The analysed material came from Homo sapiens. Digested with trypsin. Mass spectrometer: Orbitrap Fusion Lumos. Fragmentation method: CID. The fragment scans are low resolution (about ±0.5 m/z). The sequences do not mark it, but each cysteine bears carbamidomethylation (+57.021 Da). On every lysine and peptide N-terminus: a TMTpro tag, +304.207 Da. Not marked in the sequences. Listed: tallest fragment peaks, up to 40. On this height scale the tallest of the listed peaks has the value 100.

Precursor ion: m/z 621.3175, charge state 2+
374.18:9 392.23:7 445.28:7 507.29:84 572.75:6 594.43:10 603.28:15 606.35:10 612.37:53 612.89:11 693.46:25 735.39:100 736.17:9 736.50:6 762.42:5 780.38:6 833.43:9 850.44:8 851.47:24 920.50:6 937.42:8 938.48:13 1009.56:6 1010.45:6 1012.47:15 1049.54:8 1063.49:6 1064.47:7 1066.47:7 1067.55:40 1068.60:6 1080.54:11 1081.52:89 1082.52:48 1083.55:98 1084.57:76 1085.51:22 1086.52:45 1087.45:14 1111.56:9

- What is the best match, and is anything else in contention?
  1. SDSVSASER	99%

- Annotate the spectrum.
  374.18 y3-NH3, 392.23 b1, 445.28 y4-NH3, 507.29 b2, 594.43 b3, 612.37 p-H2O²⁺, 693.46 b4, 735.39 y7, 762.42 b5-H2O, 780.38 b5, 833.43 b6-H2O or y8-NH3, 850.44 y8, 851.47 b6, 920.50 b7-H2O, 938.48 b7, 1049.54 b8-H2O, 1067.55 b8, 1068.60 b8 M+1

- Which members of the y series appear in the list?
  y7 and y8.